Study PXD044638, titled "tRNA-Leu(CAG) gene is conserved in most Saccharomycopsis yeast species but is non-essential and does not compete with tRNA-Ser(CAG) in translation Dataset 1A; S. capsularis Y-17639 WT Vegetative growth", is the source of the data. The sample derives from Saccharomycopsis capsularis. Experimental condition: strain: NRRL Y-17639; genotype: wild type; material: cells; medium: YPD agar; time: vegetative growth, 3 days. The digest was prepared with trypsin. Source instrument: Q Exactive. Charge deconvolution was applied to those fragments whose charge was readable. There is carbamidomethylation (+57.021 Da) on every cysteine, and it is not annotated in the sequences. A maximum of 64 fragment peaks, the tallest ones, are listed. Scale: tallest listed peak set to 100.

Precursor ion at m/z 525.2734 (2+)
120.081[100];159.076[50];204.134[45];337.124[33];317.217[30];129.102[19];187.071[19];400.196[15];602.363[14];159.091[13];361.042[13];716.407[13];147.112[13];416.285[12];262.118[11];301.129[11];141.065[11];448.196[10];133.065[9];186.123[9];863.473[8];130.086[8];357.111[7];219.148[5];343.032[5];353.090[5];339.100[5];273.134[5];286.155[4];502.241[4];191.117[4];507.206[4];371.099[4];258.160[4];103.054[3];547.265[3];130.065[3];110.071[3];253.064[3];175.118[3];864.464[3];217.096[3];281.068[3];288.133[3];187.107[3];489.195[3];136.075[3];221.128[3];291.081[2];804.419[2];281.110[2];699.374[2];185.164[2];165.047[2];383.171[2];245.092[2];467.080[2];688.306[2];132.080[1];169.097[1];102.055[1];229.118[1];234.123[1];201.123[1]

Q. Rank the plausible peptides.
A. DAFNWVIGK (0.99)

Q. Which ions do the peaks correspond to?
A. 147.112 (y1+), 204.134 (y2+), 317.217 (y3+), 416.285 (y4+), 602.363 (y5+), 716.407 (y6+), 863.473 (y7+), 187.071 (b2+), 129.102 (y1-H2O+), 130.086 (y1-NH3+), 186.123 (y2-H2O+), 187.107 (y2-NH3+), 699.374 (y6-NH3+), 159.076 (a2+), 234.123 (internal-FN-CO), 258.160 (internal-WV-CO), 262.118 (internal-FN), 273.134 (internal-NW-CO), 286.155 (internal-WV), 301.129 (internal-NW), 400.196 (internal-NWV), 448.196 (internal-FNW), 547.265 (internal-FNWV), 120.081 (immonium F), 159.091 (immonium W)

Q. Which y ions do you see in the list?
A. y1, y2, y3, y4, y5, y6 and y7.

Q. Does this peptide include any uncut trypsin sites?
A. Missed sites: 0.